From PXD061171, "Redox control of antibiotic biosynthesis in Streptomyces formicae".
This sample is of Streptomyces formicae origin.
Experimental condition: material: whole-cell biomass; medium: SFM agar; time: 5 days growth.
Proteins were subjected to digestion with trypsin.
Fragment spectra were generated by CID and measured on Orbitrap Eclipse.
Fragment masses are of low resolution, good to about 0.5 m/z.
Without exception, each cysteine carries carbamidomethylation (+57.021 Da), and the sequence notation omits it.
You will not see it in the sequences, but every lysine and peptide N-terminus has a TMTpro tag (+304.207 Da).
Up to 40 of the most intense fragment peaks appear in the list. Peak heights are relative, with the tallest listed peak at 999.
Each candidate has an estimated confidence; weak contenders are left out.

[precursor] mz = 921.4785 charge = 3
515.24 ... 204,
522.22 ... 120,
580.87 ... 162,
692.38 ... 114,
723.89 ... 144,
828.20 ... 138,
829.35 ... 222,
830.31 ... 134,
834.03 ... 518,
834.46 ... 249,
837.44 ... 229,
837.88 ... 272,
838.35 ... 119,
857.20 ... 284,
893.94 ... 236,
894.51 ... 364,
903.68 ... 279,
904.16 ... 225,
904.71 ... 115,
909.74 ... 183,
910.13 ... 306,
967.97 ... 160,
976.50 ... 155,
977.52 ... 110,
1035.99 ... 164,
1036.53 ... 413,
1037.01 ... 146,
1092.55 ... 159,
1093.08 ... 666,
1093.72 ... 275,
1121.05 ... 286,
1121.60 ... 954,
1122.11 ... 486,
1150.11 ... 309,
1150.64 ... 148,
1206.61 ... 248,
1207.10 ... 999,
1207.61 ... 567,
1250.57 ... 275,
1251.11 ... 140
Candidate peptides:
  DPATVTSALGDLDLLFHLGGNSSGT (confidence 90%)
Modified residues: only the fixed ones; Elemental formula: C114[13C]7H193N29[15N]2O42; Calculated monoisotopic mass: 2761.4095 Da; Error: +1.5 ppm; Share of listed intensity explained: 46%; Backbone bonds with an ion: 9 of 24; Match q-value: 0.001; From protein: UDP-glucose 4-epimerase (KY5_0698, A0A291Q2K6); Taxon: Streptomyces formicae; Neutral mass: 2761.414 Da; Specificity: one end was not made by the enzyme
Peak annotations:
515.24 ... 204 = none,
522.22 ... 120 = y6,
580.87 ... 162 = none,
692.38 ... 114 = y8,
723.89 ... 144 = b12++,
828.20 ... 138 = none,
829.35 ... 222 = y9,
830.31 ... 134 = y9 isotope,
834.03 ... 518 = none,
834.46 ... 249 = none,
837.44 ... 229 = none,
837.88 ... 272 = b14++,
838.35 ... 119 = none,
857.20 ... 284 = none,
893.94 ... 236 = y18++ or b15++,
894.51 ... 364 = none,
903.68 ... 279 = none,
904.16 ... 225 = none,
904.71 ... 115 = none,
909.74 ... 183 = none,
910.13 ... 306 = none,
967.97 ... 160 = b16++,
976.50 ... 155 = y10 or b7,
977.52 ... 110 = none,
1035.99 ... 164 = none,
1036.53 ... 413 = b17++,
1037.01 ... 146 = none,
1092.55 ... 159 = none,
1093.08 ... 666 = b18++,
1093.72 ... 275 = none,
1121.05 ... 286 = none,
1121.60 ... 954 = b19++,
1122.11 ... 486 = none,
1150.11 ... 309 = b20++,
1150.64 ... 148 = none,
1206.61 ... 248 = none,
1207.10 ... 999 = b21++,
1207.61 ... 567 = none,
1250.57 ... 275 = b22++,
1251.11 ... 140 = none